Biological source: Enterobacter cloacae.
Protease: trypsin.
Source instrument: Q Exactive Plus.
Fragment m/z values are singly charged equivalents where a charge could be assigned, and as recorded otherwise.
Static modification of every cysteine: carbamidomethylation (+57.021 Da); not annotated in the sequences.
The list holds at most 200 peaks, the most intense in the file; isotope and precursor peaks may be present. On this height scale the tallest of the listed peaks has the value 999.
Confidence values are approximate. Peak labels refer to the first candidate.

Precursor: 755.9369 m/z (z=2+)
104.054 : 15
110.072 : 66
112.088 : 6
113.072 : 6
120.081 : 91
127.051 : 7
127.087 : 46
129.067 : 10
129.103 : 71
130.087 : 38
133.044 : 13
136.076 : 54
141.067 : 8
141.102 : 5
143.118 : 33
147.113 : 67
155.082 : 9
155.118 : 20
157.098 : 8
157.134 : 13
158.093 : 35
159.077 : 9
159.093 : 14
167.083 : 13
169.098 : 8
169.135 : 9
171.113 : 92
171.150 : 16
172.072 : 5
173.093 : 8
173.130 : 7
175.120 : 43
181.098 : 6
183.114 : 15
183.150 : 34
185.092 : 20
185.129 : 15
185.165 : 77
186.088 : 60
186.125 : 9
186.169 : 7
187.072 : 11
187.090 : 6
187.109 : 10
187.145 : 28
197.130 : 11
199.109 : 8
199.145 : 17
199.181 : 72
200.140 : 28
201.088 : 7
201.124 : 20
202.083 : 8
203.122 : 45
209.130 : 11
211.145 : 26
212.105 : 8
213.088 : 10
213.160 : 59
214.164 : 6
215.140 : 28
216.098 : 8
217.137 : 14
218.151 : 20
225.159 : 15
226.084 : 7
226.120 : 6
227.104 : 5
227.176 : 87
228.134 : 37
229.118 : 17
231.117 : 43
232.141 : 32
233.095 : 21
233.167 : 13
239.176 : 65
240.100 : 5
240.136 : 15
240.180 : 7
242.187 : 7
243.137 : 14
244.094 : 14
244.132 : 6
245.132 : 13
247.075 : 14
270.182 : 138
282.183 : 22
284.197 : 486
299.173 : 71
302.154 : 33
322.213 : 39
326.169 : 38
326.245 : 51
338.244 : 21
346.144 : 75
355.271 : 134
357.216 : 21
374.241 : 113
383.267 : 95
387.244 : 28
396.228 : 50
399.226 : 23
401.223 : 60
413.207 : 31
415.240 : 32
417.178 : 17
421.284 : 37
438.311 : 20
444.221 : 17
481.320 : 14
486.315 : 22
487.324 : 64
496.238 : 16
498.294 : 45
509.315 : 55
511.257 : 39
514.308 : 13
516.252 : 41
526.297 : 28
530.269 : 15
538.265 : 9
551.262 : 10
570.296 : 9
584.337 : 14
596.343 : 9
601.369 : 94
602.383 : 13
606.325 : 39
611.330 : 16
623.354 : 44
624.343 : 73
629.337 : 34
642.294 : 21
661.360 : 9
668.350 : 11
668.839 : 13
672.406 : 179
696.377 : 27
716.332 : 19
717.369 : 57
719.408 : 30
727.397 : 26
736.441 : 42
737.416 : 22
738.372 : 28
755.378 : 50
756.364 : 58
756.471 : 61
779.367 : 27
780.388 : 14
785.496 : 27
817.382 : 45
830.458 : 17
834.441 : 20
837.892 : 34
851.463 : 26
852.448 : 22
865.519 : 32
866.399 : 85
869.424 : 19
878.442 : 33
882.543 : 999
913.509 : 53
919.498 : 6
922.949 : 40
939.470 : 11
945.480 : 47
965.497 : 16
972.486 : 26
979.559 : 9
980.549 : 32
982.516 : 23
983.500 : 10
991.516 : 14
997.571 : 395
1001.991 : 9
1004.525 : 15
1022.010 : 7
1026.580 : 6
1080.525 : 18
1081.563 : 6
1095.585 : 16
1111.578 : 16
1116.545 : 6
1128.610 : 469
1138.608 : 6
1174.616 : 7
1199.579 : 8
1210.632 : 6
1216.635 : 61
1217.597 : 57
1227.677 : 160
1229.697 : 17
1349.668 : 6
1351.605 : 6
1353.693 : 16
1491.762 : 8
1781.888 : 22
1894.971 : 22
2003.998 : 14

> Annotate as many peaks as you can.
[(147.113, "y(1) +K"), (374.241, "y(3) +NI"), (487.324, "y(4) +I"), (601.369, "y(5) +N"), (672.406, "y(6) +A"), (785.496, "y(7) +I"), (882.543, "y(8) +P"), (997.571, "y(9) +D"), (1128.610, "y(10) +M"), (1227.677, "y(11) +V"), (171.113, "b(2) +LG"), (284.197, "b(3) +I"), (383.267, "b(4) +V"), (514.308, "b(5) +M"), (629.337, "b(6) +D"), (129.103, "y(1)-18"), (130.087, "y(1)-17"), (242.187, "y(2)-18"), (357.216, "y(3)-17"), (584.337, "y(5)-17"), (865.519, "y(8)-17"), (979.559, "y(9)-18"), (980.549, "y(9)-17"), (1111.578, "y(10)-17"), (143.118, "a(2)"), (355.271, "a(4)"), (486.315, "a(5)"), (157.134, "IA-28 internal"), (158.093, "AN-28 internal"), (183.150, "PI-28 internal"), (185.092, "DP-28 internal"), (185.129, "IA internal"), (185.165, "IV-28 internal"), (186.088, "AN internal"), (200.140, "NI-28 internal"), (203.122, "VM-28 internal"), (211.145, "PI internal"), (213.088, "DP internal"), (213.160, "IV internal"), (228.134, "NI internal"), (231.117, "VM internal"), (247.075, "MD internal"), (270.182, "GIV internal"), (282.183, "PIA internal"), (299.173, "IAN internal"), (326.169, "DPI internal"), (346.144, "VMD internal"), (396.228, "PIAN internal"), (401.223, "GIVM internal"), (623.354, "PIANIN internal"), (104.054, "immonium M"), (186.169, "IV-28 internal isotope"), (214.164, "IV internal isotope")]

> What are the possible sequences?
LGIVMDPIANINIK
Estimated probability: 99%

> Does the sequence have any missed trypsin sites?
None.

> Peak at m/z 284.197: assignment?
m/z 284.197, ion b(3), the first 3 residues (LGI), charge 1+.